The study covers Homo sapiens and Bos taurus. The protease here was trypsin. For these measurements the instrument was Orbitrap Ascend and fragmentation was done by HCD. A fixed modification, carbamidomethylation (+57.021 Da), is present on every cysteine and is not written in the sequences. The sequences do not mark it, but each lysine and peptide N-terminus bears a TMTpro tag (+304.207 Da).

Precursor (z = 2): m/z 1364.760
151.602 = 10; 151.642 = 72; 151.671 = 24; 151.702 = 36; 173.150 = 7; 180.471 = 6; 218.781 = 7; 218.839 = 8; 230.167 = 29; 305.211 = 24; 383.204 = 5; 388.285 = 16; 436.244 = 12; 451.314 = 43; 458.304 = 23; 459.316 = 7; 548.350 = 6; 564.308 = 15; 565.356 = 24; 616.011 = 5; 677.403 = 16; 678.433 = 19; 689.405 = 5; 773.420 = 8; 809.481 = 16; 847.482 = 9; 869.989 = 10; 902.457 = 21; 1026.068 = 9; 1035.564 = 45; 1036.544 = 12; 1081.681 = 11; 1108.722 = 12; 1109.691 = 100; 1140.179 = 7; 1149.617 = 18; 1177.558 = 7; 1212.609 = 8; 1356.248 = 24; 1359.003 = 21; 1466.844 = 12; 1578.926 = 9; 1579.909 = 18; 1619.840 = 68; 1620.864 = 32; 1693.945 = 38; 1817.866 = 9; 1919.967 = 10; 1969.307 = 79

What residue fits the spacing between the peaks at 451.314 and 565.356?
It works out to 114.042, which fits asparagine (N) (residue mass 114.043).

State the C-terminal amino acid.
Residue: lysine (K).

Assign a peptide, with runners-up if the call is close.
MQLKPMEINPEMLNK
Probability: 0.99

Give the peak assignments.
305.211 -> tag ion, 436.244 -> b1, 451.314 -> y1, 564.308 -> b2, 565.356 -> y2, 677.403 -> b3, 678.433 -> y3, 809.481 -> y4, 847.482 -> b9++, 1026.068 -> b12++, 1035.564 -> y6, 1109.691 -> b4, 1149.617 -> y7, 1356.248 -> prec-NH3++, 1466.844 -> b7, 1579.909 -> b8, 1619.840 -> y11, 1693.945 -> b9